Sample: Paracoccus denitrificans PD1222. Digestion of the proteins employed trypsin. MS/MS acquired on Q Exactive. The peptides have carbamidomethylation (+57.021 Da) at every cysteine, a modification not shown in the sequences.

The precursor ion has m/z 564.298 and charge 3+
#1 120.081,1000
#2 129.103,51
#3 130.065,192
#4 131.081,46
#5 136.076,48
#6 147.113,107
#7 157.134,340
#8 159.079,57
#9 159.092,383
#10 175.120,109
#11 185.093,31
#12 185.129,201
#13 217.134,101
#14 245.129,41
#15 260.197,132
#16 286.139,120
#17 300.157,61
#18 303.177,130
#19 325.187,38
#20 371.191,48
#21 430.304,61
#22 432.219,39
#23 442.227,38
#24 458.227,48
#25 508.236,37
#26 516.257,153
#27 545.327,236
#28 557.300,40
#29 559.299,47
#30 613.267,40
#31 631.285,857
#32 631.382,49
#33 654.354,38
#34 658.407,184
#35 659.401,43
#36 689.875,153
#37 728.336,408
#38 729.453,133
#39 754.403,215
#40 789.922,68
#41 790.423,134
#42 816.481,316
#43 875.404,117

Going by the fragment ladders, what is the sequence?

Precursor m/z 564.298 at 3+ works out to 1689.872 Da neutral mass.

Beginning at water plus a proton (19.018), read the y ions from the C-terminus:
y1 147.113: +128.095 = K
y2 260.197: +113.084 = L/I
y4 430.304: +170.107 = a gap (could be A + V, or G + L/I, in either order)
y5 545.327: +115.023 = D
y6 658.407: +113.080 = L/I
y7 729.453: +71.046 = A
y8 816.481: +87.028 = S
Delta (MH+ - last y): 874.40 = a gap that this step does not resolve

The b ladder begins at 1.007 (a proton) and is read from the N-terminus:
b ion 516.257: +515.250 = a gap that this step does not resolve
b ion 631.285: +115.028 = D
b ion 728.336: +97.051 = P
b ion 875.404: +147.068 = F

That gives [515.250]DPFSALD[170.107]LK; these steps do not settle the rest. L stands for leucine or isoleucine, which have the same mass.

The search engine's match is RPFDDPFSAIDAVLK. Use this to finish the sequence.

Gap 515.250 -> RPFD (515.249)
Gap 170.107 -> AV (170.106)
Whole peptide: calculated 1689.873 Da, measured 1689.872.

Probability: 0.99
What each peak is: y(1) +K at 147.113; y(2) +L at 260.197; y(4) +AV at 430.304; y(5) +D at 545.327; y(6) +I at 658.407; y(7) +A at 729.453; y(8) +S at 816.481; b(4) at 516.257; b(5) +D at 631.285; b(6) +P at 728.336; b(7) +F at 875.404; y(1)-H2O at 129.103; b(5)-H2O at 613.267; b(9)-H2O^2+ at 508.236; AI-CO internal at 157.134; AI internal at 185.129; PF-CO internal at 217.134; PF internal at 245.129; DAV internal at 286.139; AID internal at 300.157; AIDA internal at 371.191; imm(F) at 120.081